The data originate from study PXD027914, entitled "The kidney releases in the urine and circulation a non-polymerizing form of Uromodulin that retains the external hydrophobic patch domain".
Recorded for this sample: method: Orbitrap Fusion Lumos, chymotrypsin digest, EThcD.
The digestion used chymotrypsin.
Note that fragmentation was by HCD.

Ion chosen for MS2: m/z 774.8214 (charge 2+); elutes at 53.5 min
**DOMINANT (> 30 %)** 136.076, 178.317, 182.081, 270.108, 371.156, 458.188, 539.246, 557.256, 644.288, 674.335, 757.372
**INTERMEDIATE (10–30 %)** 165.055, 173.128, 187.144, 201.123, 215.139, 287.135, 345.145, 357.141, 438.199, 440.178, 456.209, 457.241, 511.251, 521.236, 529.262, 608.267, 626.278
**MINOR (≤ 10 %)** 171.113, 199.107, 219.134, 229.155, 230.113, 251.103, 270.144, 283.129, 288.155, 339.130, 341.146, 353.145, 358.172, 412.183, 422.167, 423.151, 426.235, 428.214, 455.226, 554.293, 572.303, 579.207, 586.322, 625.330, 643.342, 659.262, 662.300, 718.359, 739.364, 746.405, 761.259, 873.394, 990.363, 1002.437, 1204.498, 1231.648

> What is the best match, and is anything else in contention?
- TITGAQADDESDYY (confidence 99%)

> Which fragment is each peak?
182.08  y1+
345.15  y2+
215.14  b2+
572.30  b6+
643.34  b7+
873.39  b9+
1002.44  b10+
1204.50  b12+
426.24  b5-H2O+
554.29  b6-H2O+
625.33  b7-H2O+
187.14  a2+
230.11  internal TGA
358.17  internal TGAQ
136.08  Imm-Y

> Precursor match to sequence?
Theoretical m/z = 774.8205, thus error = +1.2 ppm.

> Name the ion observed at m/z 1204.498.
The peak at m/z 1204.498 is the ion b12+, which here means the first 12 residues (TITGAQADDESD), charge 1+.

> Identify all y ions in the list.
y1 and y2.

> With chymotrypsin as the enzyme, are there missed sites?
n = 1; after Y13.